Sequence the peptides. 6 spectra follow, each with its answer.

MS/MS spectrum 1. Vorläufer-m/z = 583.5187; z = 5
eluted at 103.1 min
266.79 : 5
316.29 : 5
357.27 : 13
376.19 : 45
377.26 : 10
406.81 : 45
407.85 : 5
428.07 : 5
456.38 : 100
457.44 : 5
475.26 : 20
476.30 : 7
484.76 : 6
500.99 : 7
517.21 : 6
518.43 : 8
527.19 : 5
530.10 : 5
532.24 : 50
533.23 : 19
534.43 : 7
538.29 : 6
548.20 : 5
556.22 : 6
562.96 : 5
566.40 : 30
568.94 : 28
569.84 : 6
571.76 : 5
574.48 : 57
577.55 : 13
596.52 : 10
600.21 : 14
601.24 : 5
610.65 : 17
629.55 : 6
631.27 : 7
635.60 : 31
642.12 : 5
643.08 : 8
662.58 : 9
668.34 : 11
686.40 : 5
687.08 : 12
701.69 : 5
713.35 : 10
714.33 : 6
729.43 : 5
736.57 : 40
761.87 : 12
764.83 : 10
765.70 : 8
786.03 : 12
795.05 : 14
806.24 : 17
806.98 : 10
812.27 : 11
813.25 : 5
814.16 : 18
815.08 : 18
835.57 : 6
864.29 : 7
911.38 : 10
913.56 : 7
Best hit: [TMT6plex]-GDVVLVVPSDSEADQDAGWLVGVK[TMT6plex] (90%)
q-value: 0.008; Stretches of unproven order: G1-V4, P8-D14, Q15-L20
Ions assigned:
266.79 : 5 ?
316.29 : 5 ?
357.27 : 13 b5^2+
376.19 : 45 y1
377.26 : 10 y1 iso1
406.81 : 45 b6^2+
407.85 : 5 ?
428.07 : 5 ?
456.38 : 100 b7^2+
457.44 : 5 ?
475.26 : 20 y2
476.30 : 7 y2 iso1
484.76 : 6 ?
500.99 : 7 ?
517.21 : 6 ?
518.43 : 8 ?
527.19 : 5 ?
530.10 : 5 ?
532.24 : 50 y3
533.23 : 19 y3 iso1
534.43 : 7 ?
538.29 : 6 ?
548.20 : 5 ?
556.22 : 6 ?
562.96 : 5 ?
566.40 : 30 ?
568.94 : 28 ?
569.84 : 6 ?
571.76 : 5 ?
574.48 : 57 ?
577.55 : 13 ?
596.52 : 10 ?
600.21 : 14 b4
601.24 : 5 b4 iso1
610.65 : 17 ?
629.55 : 6 ?
631.27 : 7 y4
635.60 : 31 ?
642.12 : 5 ?
643.08 : 8 ?
662.58 : 9 ?
668.34 : 11 ?
686.40 : 5 ?
687.08 : 12 ?
701.69 : 5 ?
713.35 : 10 b5
714.33 : 6 b5 iso1
729.43 : 5 ?
736.57 : 40 ?
761.87 : 12 ?
764.83 : 10 ?
765.70 : 8 ?
786.03 : 12 ?
795.05 : 14 ?
806.24 : 17 ?
806.98 : 10 b14^2+
812.27 : 11 b6
813.25 : 5 b6 iso1
814.16 : 18 ?
815.08 : 18 ?
835.57 : 6 ?
864.29 : 7 ?
911.38 : 10 b7
913.56 : 7 ?

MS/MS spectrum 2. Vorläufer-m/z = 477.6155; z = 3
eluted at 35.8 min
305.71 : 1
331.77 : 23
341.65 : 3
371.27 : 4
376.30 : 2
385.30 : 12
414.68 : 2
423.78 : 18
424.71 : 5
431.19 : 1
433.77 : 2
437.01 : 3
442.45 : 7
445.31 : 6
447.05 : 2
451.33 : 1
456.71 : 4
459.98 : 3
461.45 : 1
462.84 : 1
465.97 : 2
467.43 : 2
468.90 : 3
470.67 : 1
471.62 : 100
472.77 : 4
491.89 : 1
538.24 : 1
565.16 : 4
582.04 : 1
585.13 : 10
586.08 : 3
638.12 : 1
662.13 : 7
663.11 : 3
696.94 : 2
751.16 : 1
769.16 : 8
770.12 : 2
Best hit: [TMT6plex]-AVGGAPSPPPPVR (90%)
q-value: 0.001; Stretches of unproven order: A1-A5, P9-R13
Ions assigned:
305.71 : 1 ?
331.77 : 23 y6^2+
341.65 : 3 b6^2+
371.27 : 4 ?
376.30 : 2 ?
385.30 : 12 b7^2+
414.68 : 2 ?
423.78 : 18 y8^2+
424.71 : 5 ?
431.19 : 1 ?
433.77 : 2 ?
437.01 : 3 ?
442.45 : 7 ?
445.31 : 6 ?
447.05 : 2 ?
451.33 : 1 ?
456.71 : 4 ?
459.98 : 3 ?
461.45 : 1 ?
462.84 : 1 ?
465.97 : 2 ?
467.43 : 2 ?
468.90 : 3 ?
470.67 : 1 ?
471.62 : 100 precursor-H2O^3+
472.77 : 4 ?
491.89 : 1 ?
538.24 : 1 ?
565.16 : 4 y5
582.04 : 1 ?
585.13 : 10 b5
586.08 : 3 b5 iso1
638.12 : 1 ?
662.13 : 7 y6
663.11 : 3 y6 iso1
696.94 : 2 ?
751.16 : 1 ?
769.16 : 8 b7
770.12 : 2 b7 iso1

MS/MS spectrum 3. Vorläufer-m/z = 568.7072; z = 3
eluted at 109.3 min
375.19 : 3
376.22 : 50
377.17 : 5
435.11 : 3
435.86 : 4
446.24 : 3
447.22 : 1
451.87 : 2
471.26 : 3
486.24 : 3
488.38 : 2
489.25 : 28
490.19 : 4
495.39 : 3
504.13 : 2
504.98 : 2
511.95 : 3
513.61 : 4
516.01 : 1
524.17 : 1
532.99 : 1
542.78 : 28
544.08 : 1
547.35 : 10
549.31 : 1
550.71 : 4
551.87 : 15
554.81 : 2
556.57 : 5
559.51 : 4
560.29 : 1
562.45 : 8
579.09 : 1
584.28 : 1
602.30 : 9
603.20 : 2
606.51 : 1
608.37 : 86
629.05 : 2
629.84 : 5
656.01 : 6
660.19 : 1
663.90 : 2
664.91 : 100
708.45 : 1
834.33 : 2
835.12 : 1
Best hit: [TMT6plex]-VPYSIISLLLK[TMT6plex] (90%)
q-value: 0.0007; Stretches of unproven order: V1-I6
Ions assigned:
375.19 : 3 ?
376.22 : 50 y1
377.17 : 5 y1 iso1
435.11 : 3 ?
435.86 : 4 ?
446.24 : 3 ?
447.22 : 1 ?
451.87 : 2 b6^2+
471.26 : 3 y2-H2O
486.24 : 3 ?
488.38 : 2 ?
489.25 : 28 y2
490.19 : 4 y2 iso1
495.39 : 3 b7^2+
504.13 : 2 ?
504.98 : 2 ?
511.95 : 3 ?
513.61 : 4 ?
516.01 : 1 ?
524.17 : 1 ?
532.99 : 1 ?
542.78 : 28 b8-H2O^2+
544.08 : 1 ?
547.35 : 10 ?
549.31 : 1 ?
550.71 : 4 ?
551.87 : 15 b8^2+
554.81 : 2 ?
556.57 : 5 ?
559.51 : 4 ?
560.29 : 1 ?
562.45 : 8 ?
579.09 : 1 ?
584.28 : 1 ?
602.30 : 9 y3
603.20 : 2 y3 iso1
606.51 : 1 ?
608.37 : 86 b9^2+
629.05 : 2 ?
629.84 : 5 ?
656.01 : 6 ?
660.19 : 1 ?
663.90 : 2 ?
664.91 : 100 b10^2+
708.45 : 1 ?
834.33 : 2 ?
835.12 : 1 ?

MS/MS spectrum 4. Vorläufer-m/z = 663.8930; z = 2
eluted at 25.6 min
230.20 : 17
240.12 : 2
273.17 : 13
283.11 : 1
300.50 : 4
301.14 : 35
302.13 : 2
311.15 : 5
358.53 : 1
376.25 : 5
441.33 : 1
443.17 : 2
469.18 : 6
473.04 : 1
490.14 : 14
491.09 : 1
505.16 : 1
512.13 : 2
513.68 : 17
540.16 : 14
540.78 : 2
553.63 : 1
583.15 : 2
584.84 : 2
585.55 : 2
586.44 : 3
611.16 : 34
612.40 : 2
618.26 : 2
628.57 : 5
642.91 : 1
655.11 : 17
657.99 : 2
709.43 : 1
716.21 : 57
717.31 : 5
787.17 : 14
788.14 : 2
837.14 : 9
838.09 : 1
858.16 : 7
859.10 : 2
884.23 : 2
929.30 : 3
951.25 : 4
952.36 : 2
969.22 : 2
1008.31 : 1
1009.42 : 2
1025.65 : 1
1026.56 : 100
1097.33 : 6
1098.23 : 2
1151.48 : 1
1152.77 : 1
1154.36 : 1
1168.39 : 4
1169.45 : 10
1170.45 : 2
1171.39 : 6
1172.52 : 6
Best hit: [TMT6plex]-APAAAPENK[TMT6plex] (99%)
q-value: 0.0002; Stretches of unproven order: P6-E7
Ions assigned:
230.20 : 17 ?
240.12 : 2 ?
273.17 : 13 a1
283.11 : 1 ?
300.50 : 4 ?
301.14 : 35 b1
302.13 : 2 ?
311.15 : 5 ?
358.53 : 1 ?
376.25 : 5 y1
441.33 : 1 ?
443.17 : 2 ?
469.18 : 6 b3
473.04 : 1 ?
490.14 : 14 y2
491.09 : 1 y2 iso1
505.16 : 1 ?
512.13 : 2 a4
513.68 : 17 y8^2+
540.16 : 14 b4
540.78 : 2 ?
553.63 : 1 ?
583.15 : 2 a5
584.84 : 2 ?
585.55 : 2 ?
586.44 : 3 ?
611.16 : 34 b5
612.40 : 2 ?
618.26 : 2 ?
628.57 : 5 ?
642.91 : 1 ?
655.11 : 17 ?
657.99 : 2 ?
709.43 : 1 ?
716.21 : 57 y4
717.31 : 5 y4 iso1
787.17 : 14 y5
788.14 : 2 y5 iso1
837.14 : 9 b7
838.09 : 1 b7 iso1
858.16 : 7 y6
859.10 : 2 y6 iso1
884.23 : 2 ?
929.30 : 3 y7
951.25 : 4 b8
952.36 : 2 b8 iso1
969.22 : 2 ?
1008.31 : 1 ?
1009.42 : 2 ?
1025.65 : 1 ?
1026.56 : 100 y8
1097.33 : 6 ?
1098.23 : 2 ?
1151.48 : 1 ?
1152.77 : 1 ?
1154.36 : 1 ?
1168.39 : 4 ?
1169.45 : 10 ?
1170.45 : 2 ?
1171.39 : 6 ?
1172.52 : 6 ?

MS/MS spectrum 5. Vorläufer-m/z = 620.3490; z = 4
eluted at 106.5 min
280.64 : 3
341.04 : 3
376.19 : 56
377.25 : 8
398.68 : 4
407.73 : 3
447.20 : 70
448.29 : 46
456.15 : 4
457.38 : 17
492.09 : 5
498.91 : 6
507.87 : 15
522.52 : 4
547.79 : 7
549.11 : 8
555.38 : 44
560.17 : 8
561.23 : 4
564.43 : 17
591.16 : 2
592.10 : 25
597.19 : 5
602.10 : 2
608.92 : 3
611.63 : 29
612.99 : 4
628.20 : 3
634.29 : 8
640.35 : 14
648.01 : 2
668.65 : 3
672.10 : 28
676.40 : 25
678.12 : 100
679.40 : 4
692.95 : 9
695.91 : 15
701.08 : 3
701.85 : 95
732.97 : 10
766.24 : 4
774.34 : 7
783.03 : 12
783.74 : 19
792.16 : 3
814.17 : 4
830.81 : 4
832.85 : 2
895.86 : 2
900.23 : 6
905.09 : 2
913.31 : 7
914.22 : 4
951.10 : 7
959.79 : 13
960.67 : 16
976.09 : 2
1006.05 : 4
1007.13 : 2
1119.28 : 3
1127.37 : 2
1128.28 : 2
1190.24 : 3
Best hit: [TMT6plex]-LIAEGTVTLQEFEEEIAK[TMT6plex] (99%)
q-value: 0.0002; Stretches of unproven order: L1-I2, A3-T6, Q10-E11, F12-E15
Ions assigned:
280.64 : 3 y3^2+
341.04 : 3 ?
376.19 : 56 y1
377.25 : 8 y1 iso1
398.68 : 4 ?
407.73 : 3 ?
447.20 : 70 y2
448.29 : 46 ?
456.15 : 4 b2
457.38 : 17 b7^2+
492.09 : 5 ?
498.91 : 6 ?
507.87 : 15 b8^2+
522.52 : 4 ?
547.79 : 7 ?
549.11 : 8 ?
555.38 : 44 b9-H2O^2+
560.17 : 8 y3
561.23 : 4 ?
564.43 : 17 b9^2+
591.16 : 2 ?
592.10 : 25 ?
597.19 : 5 ?
602.10 : 2 ?
608.92 : 3 ?
611.63 : 29 ?
612.99 : 4 ?
628.20 : 3 ?
634.29 : 8 ?
640.35 : 14 ?
648.01 : 2 ?
668.65 : 3 ?
672.10 : 28 ?
676.40 : 25 y9^2+
678.12 : 100 ?
679.40 : 4 ?
692.95 : 9 b11^2+
695.91 : 15 ?
701.08 : 3 ?
701.85 : 95 ?
732.97 : 10 y10^2+
766.24 : 4 ?
774.34 : 7 ?
783.03 : 12 ?
783.74 : 19 y11^2+
792.16 : 3 ?
814.17 : 4 ?
830.81 : 4 ?
832.85 : 2 y12^2+
895.86 : 2 ?
900.23 : 6 ?
905.09 : 2 ?
913.31 : 7 ?
914.22 : 4 ?
951.10 : 7 ?
959.79 : 13 b15^2+
960.67 : 16 ?
976.09 : 2 ?
1006.05 : 4 ?
1007.13 : 2 ?
1119.28 : 3 ?
1127.37 : 2 ?
1128.28 : 2 ?
1190.24 : 3 ?

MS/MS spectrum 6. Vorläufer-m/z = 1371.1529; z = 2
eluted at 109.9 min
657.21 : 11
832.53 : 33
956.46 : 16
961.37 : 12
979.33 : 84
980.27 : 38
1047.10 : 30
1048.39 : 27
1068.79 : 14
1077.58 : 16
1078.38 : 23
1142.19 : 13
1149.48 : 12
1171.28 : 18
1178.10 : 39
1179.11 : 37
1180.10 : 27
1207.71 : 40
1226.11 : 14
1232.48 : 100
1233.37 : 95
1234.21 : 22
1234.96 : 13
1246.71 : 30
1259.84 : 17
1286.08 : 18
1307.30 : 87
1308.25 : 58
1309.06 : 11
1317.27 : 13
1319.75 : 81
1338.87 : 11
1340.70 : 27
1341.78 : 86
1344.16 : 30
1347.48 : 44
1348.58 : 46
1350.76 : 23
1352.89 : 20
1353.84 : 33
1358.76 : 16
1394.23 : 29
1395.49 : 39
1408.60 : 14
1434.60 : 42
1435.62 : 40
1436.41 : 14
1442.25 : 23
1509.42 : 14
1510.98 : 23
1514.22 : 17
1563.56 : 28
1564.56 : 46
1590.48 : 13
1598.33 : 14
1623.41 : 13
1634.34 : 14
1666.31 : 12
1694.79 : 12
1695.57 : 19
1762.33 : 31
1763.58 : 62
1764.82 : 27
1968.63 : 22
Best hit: [Acetyl]-SSNAGEWC[Carbamidomethyl]LMESDPGVFTELIK[TMT6plex] (90%)
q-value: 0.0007; Stretches of unproven order: S1-G5, W7-L9, P14-G15, T18-K22
Ions assigned:
657.21 : 11 ?
832.53 : 33 y5
956.46 : 16 ?
961.37 : 12 y6-H2O
979.33 : 84 y6
980.27 : 38 y6 iso1
1047.10 : 30 b9
1048.39 : 27 ?
1068.79 : 14 ?
1077.58 : 16 y16^2+
1078.38 : 23 y7
1142.19 : 13 y17^2+
1149.48 : 12 ?
1171.28 : 18 ?
1178.10 : 39 b10
1179.11 : 37 ?
1180.10 : 27 ?
1207.71 : 40 ?
1226.11 : 14 ?
1232.48 : 100 y9
1233.37 : 95 y9 iso1
1234.21 : 22 ?
1234.96 : 13 ?
1246.71 : 30 ?
1259.84 : 17 ?
1286.08 : 18 ?
1307.30 : 87 b11
1308.25 : 58 b11 iso1
1309.06 : 11 ?
1317.27 : 13 ?
1319.75 : 81 ?
1338.87 : 11 ?
1340.70 : 27 ?
1341.78 : 86 ?
1344.16 : 30 ?
1347.48 : 44 y10
1348.58 : 46 y10 iso1
1350.76 : 23 ?
1352.89 : 20 ?
1353.84 : 33 ?
1358.76 : 16 ?
1394.23 : 29 b12
1395.49 : 39 ?
1408.60 : 14 ?
1434.60 : 42 y11
1435.62 : 40 y11 iso1
1436.41 : 14 ?
1442.25 : 23 ?
1509.42 : 14 b13
1510.98 : 23 ?
1514.22 : 17 ?
1563.56 : 28 y12
1564.56 : 46 ?
1590.48 : 13 ?
1598.33 : 14 ?
1623.41 : 13 ?
1634.34 : 14 ?
1666.31 : 12 ?
1694.79 : 12 y13
1695.57 : 19 ?
1762.33 : 31 b16
1763.58 : 62 ?
1764.82 : 27 ?
1968.63 : 22 ?

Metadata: organism=Mus musculus. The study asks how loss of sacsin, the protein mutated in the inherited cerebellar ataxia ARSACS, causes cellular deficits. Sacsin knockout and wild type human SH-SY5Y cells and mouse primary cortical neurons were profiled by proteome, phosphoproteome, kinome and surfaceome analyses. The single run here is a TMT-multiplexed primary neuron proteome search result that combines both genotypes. Cleavage enzyme: trypsin. The fragmentation method was CID. The fragment scans are low resolution (about ±0.5 m/z).